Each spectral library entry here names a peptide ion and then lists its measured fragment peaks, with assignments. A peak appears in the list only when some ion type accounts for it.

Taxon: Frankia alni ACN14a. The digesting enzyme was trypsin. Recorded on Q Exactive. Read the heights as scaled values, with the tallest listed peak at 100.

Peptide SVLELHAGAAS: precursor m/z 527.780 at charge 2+
159.113	100 = a(2)
187.108	33 = b(2)
86.097	22 = imm. L/I
106.050	15 = y(1)
868.452	13 = y(9)
110.072	8 = imm. H
513.240	7 = y(6)
177.087	7 = y(2)
626.326	7 = y(7)
755.367	7 = y(8)
493.279	5 = internal LELH
380.192	4 = internal ELH
878.471	4 = b(9)
243.135	3 = internal LE
215.139	3 = internal LE-CO
209.103	3 = internal HA
88.040	3 = y(1)-H2O
300.193	3 = b(3)
251.151	3 = internal LH
850.450	3 = y(9)-H2O
451.232	2 = internal ELHA
337.161	2 = internal HAGA
322.187	2 = internal LHA
200.103	2 = internal AGA
737.356	2 = y(8)-H2O
143.082	2 = internal AA
P(correct): 99%

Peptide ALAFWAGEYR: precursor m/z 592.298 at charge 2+
86.097	100 = imm. L/I
185.129	90 = b(2)
157.134	83 = a(2)
781.363	63 = y(6)
595.283	54 = y(5)
256.165	49 = b(3)
999.469	43 = y(8)
928.432	38 = y(7)
120.081	35 = imm. F
175.119	28 = y(1)
524.246	27 = y(4)
338.182	25 = y(2)
136.076	24 = imm. Y
159.092	23 = imm. W
191.118	16 = internal AF-CO
293.113	10 = internal EY
265.118	10 = internal EY-CO
405.192	9 = internal AFW
158.092	7 = y(1)-NH3
382.671	7 = y(6)-NH3^2+
334.154	7 = internal FW
219.112	6 = internal AF
321.155	6 = y(2)-NH3
102.056	5 = imm. E
306.160	5 = internal FW-CO
P(correct): 99%

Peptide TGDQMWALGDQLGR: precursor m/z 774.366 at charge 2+
829.454	100 = y(8)
1015.533	97 = y(9)
645.332	78 = y(6)
758.416	63 = y(7)
1146.575	38 = y(10)
473.284	36 = y(4)
402.162	29 = b(4)
274.103	24 = b(3)
244.093	20 = internal DQ
175.120	17 = y(1)
232.140	16 = y(2)
159.092	15 = imm. W
588.315	15 = y(5)
533.203	14 = b(5)
159.077	12 = b(2)
301.114	11 = internal GDQ
515.190	9 = b(5)-H2O
345.225	7 = y(3)
790.316	7 = b(7)
384.150	7 = b(4)-H2O
516.177	6 = b(5)-NH3
385.134	6 = b(4)-NH3
772.303	5 = b(7)-H2O
185.129	5 = internal AL
P(correct): 99%

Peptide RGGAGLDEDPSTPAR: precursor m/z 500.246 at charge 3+
628.339	100 = y(6)
175.119	85 = y(1)
627.320	60 = b(7)
314.674	49 = y(6)^2+
512.295	41 = b(6)
531.289	37 = y(5)
399.211	33 = b(5)
484.302	25 = a(6)
343.209	24 = y(3)
245.077	22 = internal DE
756.362	20 = b(8)
444.256	19 = y(4)
158.093	13 = y(1)-NH3
185.092	13 = internal PS
112.087	11 = imm. R-NH3
213.627	10 = y(4)-H2O^2+
217.082	10 = internal DE-CO
299.171	10 = internal GAGL
186.089	9 = internal GGA
227.066	9 = internal DE-H2O
360.103	8 = internal DED
157.097	6 = internal PS-CO
342.188	6 = b(4)
326.183	5 = y(3)-NH3
611.321	5 = y(6)-NH3
P(correct): 99%

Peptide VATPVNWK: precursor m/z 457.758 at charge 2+
72.081	100 = imm. V
171.113	93 = b(2)
143.118	71 = a(2)
643.356	60 = y(5)
322.182	59 = y(5)^2+
447.234	33 = y(3)
399.219	28 = y(7)-H2O^2+
546.302	22 = y(4)
311.171	18 = internal PVN
744.405	16 = y(6)
74.061	15 = imm. T
333.192	13 = y(2)
363.701	12 = y(6)-H2O^2+
272.161	12 = b(3)
173.092	10 = internal AT
147.113	9 = y(1)
181.098	8 = internal TP-H2O
372.706	8 = y(6)^2+
129.102	8 = y(1)-H2O
430.206	8 = y(3)-NH3
169.134	7 = internal PV-CO
153.102	7 = b(2)-H2O
197.129	7 = internal PV
70.066	7 = imm. P
412.220	7 = internal TPVN
301.129	6 = internal NW
273.135	6 = internal NW-CO
815.435	6 = y(7)
497.249	5 = internal PVNW
159.092	5 = imm. W
797.427	5 = y(7)-H2O
84.081	4 = imm. K-NH3
448.750	4 = p-H2O^2+
199.107	3 = internal TP
130.087	3 = y(1)-NH3
626.329	2 = y(5)-NH3
145.097	2 = internal AT-CO
214.120	2 = internal VN
P(correct): 99%

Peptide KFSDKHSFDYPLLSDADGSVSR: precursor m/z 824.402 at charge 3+
893.396	100 = y(9)
1006.481	62 = y(10)
691.336	38 = y(7)
505.273	36 = y(5)
1216.618	35 = y(12)
806.363	29 = y(8)
733.360	28 = b(12)^2+
1255.582	24 = b(10)
1119.562	23 = y(11)
676.817	22 = b(11)^2+
628.291	21 = b(10)^2+
211.144	20 = internal PL
183.149	19 = internal PL-CO
620.299	16 = y(6)
175.119	16 = y(1)
789.899	16 = b(13)^2+
608.808	15 = y(12)^2+
1092.513	11 = b(9)
619.287	8 = b(10)-H2O^2+
478.229	8 = b(4)
546.758	8 = b(9)^2+
988.477	7 = y(10)-H2O
725.372	6 = b(6)-H2O
606.321	5 = b(5)
1379.681	5 = y(13)
324.229	5 = internal PLL
276.171	4 = b(2)
350.136	4 = internal FSD
P(correct): 99%